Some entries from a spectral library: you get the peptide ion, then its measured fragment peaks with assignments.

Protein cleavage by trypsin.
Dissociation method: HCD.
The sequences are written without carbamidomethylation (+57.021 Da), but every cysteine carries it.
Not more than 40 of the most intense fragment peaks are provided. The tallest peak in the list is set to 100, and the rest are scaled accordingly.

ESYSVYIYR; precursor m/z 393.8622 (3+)
84.045 5 imm(E-H2O)
84.081 6
86.097 43 imm(L/I)
91.055 7
102.055 3 a(1)
107.050 3
110.072 2
119.049 6
120.081 6
126.055 2
129.103 4
130.087 4
136.076 100 imm(Y)
143.118 5
147.113 4
158.093 3 y(1)-NH3
159.113 2
171.076 2
175.119 18 y(1)
199.072 3 b(2)-H2O
199.181 2
206.093 4
217.082 3 b(2)
223.108 5 int(SY-CO)
224.595 3
233.092 8 int(SY-H2O)
249.098 2
249.160 7 int(YI-CO)
251.102 3 int(SY)
277.156 2 int(YI)
320.124 2
321.156 8 y(2)-NH3
334.140 2
338.182 25 y(2)
344.127 2
362.135 3 b(3)-H2O
431.157 8
449.167 5 b(4)-H2O
451.267 23 y(3)
614.330 12 y(4)
P(correct): 99%

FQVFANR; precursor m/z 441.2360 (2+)
70.066 13
72.082 73 imm(V)
84.082 6
86.097 37
104.053 23
110.072 11
115.087 6
116.017 5
120.081 100 imm(F)
129.102 8
136.076 47
146.064 5
147.113 7
159.092 10
165.055 28
165.102 29
170.060 13
173.129 6
175.119 12 y(1)
182.081 46
191.085 5
242.081 5
253.118 6
259.107 7 b(2)-NH3
270.145 5
276.134 19 b(2)
310.177 7
339.167 5
358.695 5
360.200 5 y(3)
369.214 5
386.240 7
430.169 5
438.236 8
501.253 5
507.268 18 y(4)
529.244 17
606.336 32 y(5)
628.311 6
717.370 7 y(6)-NH3
P(correct): 99%